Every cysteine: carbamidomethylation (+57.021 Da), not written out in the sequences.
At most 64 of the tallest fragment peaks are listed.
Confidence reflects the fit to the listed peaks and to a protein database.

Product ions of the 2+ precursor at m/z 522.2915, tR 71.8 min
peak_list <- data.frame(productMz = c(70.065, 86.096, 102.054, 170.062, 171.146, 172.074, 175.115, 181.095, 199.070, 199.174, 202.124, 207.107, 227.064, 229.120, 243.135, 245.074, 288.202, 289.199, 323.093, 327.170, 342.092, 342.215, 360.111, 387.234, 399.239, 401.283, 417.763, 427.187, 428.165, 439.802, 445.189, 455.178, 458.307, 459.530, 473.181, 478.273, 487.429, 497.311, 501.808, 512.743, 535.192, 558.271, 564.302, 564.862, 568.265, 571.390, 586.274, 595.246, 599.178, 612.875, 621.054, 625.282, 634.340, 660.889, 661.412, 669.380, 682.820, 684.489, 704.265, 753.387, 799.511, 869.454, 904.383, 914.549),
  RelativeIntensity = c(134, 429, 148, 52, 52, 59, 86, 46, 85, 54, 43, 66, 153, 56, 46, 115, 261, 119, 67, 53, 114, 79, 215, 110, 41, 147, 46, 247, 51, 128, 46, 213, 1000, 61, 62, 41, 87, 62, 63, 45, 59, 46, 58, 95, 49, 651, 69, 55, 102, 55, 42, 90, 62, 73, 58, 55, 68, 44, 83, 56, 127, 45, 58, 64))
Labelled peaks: [(86.096, "immonium L/I"), (102.054, "a1+"), (227.064, "b2-H2O+"), (245.074, "b2+"), (288.202, "y2+"), (342.092, "b3-H2O+"), (401.283, "y3+"), (445.189, "a4+"), (455.178, "b4-H2O+"), (458.307, "y4+"), (473.181, "b4+"), (558.271, "a5+"), (568.265, "b5-H2O+"), (571.390, "y5+"), (586.274, "b5+"), (625.282, "b6-H2O+"), (684.489, "y6+"), (799.511, "y7+"), (869.454, "b8+"), (914.549, "y8+")]
Putative IDs:
1. EDDILGILR [98%]
Modifications: none | Molecular formula: C45H78N12O16 | Calculated monoisotopic mass: 1042.5659 Da | Precursor mass error: +2.5 ppm | Matched intensity: 54% | Backbone bonds with an ion: 8 of 8 | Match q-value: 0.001

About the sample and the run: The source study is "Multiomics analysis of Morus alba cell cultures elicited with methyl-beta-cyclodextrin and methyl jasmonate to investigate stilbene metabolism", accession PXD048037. Species: Morus alba. The protease used was trypsin. Mass spectrometer: 6550 iFunnel Q-TOF LC/MS. Fragmentation method: CID.